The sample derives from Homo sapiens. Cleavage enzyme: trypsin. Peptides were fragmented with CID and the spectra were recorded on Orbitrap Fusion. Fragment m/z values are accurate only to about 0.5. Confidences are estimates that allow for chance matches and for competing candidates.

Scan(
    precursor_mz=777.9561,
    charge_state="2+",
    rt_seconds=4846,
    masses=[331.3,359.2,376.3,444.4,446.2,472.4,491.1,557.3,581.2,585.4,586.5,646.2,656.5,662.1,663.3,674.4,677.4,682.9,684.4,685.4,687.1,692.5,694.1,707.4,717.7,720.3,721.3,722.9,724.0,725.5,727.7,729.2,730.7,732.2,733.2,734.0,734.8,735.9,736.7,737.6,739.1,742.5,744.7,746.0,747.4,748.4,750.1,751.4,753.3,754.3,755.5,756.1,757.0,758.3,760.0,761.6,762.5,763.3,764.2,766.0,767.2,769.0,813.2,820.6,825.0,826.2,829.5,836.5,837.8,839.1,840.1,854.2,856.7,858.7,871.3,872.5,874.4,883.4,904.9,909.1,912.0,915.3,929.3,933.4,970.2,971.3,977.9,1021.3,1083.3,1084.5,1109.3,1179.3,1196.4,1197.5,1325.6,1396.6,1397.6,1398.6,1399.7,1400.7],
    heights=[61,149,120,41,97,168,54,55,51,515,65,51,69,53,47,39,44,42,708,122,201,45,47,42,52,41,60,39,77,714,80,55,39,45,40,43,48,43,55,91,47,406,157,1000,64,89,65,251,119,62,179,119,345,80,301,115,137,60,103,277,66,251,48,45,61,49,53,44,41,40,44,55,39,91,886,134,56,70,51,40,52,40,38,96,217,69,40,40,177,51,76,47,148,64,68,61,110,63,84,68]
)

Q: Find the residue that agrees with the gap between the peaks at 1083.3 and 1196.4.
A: Delta = 113.1; match: leucine or isoleucine (L/I) (residue mass 113.1).

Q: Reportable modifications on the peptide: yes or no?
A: Yes. Modification(s): a TMT 6/10/11-plex tag on the N-terminus.

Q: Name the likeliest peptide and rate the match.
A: [+229.1629]-ELLVPQAEVTAR, 98%

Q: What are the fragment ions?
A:
446.2  y4
646.2  y6
871.3  y8
970.2  y9
1083.3  y10
1196.4  y11
359.2  b1
472.4  b2
585.4  b3
684.4  b4
763.3  b5-H2O
656.5  a4
753.3  a5
769.0  precursor-H2O 2+
586.5  b3 isotope
685.4  b4 isotope
872.5  y8 isotope
971.3  y9 isotope
1084.5  y10 isotope
1197.5  y11 isotope

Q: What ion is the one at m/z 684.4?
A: The signal at m/z 684.4 corresponds to b4, namely the first 4 residues (ELLV), charge 1+.

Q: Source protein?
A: Protein sidekick-1 (SDK1, Q7Z5N4), residues 1482 to 1493.

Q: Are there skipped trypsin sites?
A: There are none.

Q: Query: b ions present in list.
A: b1, b2, b3 and b4.